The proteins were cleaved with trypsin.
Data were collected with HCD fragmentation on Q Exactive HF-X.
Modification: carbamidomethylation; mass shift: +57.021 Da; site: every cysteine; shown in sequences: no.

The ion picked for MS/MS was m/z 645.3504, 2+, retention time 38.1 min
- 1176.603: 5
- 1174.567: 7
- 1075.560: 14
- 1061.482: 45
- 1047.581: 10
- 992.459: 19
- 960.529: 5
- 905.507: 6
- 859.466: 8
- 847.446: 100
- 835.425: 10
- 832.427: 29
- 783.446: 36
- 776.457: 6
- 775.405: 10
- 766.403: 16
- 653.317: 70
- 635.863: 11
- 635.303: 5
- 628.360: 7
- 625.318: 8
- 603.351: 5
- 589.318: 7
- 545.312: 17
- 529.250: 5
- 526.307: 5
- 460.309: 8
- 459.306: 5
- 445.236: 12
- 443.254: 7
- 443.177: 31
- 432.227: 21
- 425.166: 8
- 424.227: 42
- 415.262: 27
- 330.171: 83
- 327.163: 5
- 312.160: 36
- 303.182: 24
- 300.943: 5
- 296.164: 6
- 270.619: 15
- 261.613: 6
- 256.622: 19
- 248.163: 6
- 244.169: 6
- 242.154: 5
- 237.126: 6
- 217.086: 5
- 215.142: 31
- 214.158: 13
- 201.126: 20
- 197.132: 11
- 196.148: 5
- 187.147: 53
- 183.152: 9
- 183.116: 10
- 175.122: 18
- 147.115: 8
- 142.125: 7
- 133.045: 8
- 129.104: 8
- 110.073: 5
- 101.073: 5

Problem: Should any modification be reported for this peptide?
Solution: Affirmative: oxidation on M6.

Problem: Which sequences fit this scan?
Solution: ITDIPM[Oxidation]ANVATK
Confidence: high, 99%

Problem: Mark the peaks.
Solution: y1-H2O = 129.104; y1 = 147.115; a2 = 187.147; b2-H2O = 197.132; b2 = 215.142; y2 = 248.163; b3-H2O = 312.160; b3 = 330.171; a4 = 415.262; y8++ = 424.227; b4 = 443.254; internal-PM[Oxidation]ANV = 529.250; y6 = 603.351; y8-CH4SO = 783.446; y8 = 847.446; y9 = 960.529; y10 = 1075.560; y11 = 1176.603

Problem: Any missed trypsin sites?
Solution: None.

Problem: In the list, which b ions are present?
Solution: b2, b3 and b4.

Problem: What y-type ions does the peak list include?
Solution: y1, y2, y6, y8, y9, y10 and y11.

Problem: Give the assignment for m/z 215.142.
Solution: m/z 215.142: b2, the first 2 residues (IT), charge 1+.